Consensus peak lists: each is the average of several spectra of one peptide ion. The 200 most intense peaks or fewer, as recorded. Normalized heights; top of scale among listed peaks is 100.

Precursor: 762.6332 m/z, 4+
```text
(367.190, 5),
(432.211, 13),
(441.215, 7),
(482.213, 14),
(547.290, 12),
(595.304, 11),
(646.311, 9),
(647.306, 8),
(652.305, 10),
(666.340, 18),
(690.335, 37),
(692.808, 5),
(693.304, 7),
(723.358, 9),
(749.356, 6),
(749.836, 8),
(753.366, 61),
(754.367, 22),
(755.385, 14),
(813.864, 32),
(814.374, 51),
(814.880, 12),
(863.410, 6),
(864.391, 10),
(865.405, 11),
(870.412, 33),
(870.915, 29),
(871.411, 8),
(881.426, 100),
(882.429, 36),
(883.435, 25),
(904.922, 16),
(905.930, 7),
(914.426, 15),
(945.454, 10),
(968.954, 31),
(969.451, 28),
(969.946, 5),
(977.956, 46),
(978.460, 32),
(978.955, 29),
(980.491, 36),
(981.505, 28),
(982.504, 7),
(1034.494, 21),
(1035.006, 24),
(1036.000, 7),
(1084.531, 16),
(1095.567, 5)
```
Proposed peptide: VFDHSASQEHVFIEISQLVQSALDGYK (fairly confident, 90%)
Modified residues: none; Formula: C137H207N35O44; Calculated mass: 3046.5036 Da; Backbone bonds with an ion: 12 of 26
Annotation:
367.190	y(3)
432.211	y(8)-H2O^2
441.215	y(8)^2
482.213	y(4)
547.290	y(10)^2
595.304	y(5)
652.305	b(17)^3
666.340	y(6)
692.808	b(12)^2
693.304	b(12)^2 M+1
749.356	b(13)^2
753.366	y(7)
754.367	y(7) M+1
813.864	b(14)^2
814.374	b(14)^2 M+1
814.880	b(14)^2 M+2
863.410	y(8)-H2O
864.391	y(8)-NH3
870.412	b(15)^2
870.915	b(15)^2 M+1
871.411	b(15)^2 M+2
881.426	y(8)
882.429	y(8) M+1
883.435	y(8) M+2
904.922	b(16)-H2O^2
968.954	b(17)-H2O^2
969.451	b(17)-H2O^2 M+1
969.946	b(17)-H2O^2 M+2
977.956	b(17)^2
978.460	b(17)^2 M+1
978.955	b(17)^2 M+2
980.491	y(9)
981.505	y(9) M+1
982.504	y(9) M+2
1034.494	b(18)^2
1035.006	b(18)^2 M+1

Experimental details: The sample was sourced from Zea mays. Peptides were fragmented with CID.